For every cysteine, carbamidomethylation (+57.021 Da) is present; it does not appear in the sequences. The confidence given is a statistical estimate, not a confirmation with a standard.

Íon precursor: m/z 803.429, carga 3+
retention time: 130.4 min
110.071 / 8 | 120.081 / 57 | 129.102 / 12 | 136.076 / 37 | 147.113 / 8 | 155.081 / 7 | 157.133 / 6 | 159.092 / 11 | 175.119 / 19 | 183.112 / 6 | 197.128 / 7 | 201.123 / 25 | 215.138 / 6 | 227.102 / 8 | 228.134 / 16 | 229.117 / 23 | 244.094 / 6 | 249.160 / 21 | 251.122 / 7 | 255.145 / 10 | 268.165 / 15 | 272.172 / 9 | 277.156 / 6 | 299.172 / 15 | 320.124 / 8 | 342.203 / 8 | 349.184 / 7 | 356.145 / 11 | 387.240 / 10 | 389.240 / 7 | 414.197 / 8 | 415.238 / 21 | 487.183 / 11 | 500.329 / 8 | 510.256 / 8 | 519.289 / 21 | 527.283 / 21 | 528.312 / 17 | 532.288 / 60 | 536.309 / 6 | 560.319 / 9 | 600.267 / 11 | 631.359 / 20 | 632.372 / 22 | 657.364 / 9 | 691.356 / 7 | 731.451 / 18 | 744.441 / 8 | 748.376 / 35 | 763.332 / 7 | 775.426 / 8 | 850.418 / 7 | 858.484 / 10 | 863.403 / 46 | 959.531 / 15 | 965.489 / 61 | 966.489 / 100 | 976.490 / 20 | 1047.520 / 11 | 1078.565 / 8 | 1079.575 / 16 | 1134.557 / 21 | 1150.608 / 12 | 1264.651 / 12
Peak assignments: y1 175.119; y3 349.184; y5 519.289; y6 632.372; y7 731.451; a2 251.122; immonium F 120.081
Match: MFAGVSSIILNEDNSVVLGISSR (confidence 0.60)
Precursor neutral mass: 2407.265 Da
Likely interfering peptide: IYPEEMIQTGISAIDGMNSIAR, charge 3, m/z 803.73; its peaks: b2 277.156; y5 560.319; y6 691.356; y7 748.376; b6 763.332; y8 863.403; y9 976.490; y10 1047.520; y11 1134.557

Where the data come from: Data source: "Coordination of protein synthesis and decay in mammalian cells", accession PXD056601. Sample origin: Mus musculus. The peptides come from proteins digested with trypsin. For these measurements the instrument was Orbitrap Exploris 480 and fragmentation was done by HCD.